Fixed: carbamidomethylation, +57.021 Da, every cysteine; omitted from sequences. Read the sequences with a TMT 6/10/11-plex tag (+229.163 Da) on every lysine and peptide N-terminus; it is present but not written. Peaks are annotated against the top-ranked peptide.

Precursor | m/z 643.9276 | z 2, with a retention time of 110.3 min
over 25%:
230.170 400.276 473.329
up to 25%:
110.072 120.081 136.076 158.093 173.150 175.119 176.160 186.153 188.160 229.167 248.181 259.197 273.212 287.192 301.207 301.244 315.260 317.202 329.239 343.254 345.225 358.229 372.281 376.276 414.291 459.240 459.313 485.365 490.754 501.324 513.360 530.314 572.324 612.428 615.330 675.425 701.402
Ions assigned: 230.170 is tag ion, 259.197 is a1, 287.192 is b1, 372.281 is a2, 376.276 is y1, 400.276 is b2, 473.329 is y2, 485.365 is a3, 513.360 is b3, 612.428 is b4, 675.425 is y4
Candidates:
  GLIVTTPK (confident)
Mods: only the fixed ones | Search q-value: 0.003 | Residues the ladder does not order: none

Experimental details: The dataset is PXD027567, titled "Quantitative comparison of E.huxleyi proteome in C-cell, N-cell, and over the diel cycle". The origin of the sample is Emiliania huxleyi. For digestion, trypsin was used. Spectra from Q Exactive HF, fragmentation method HCD.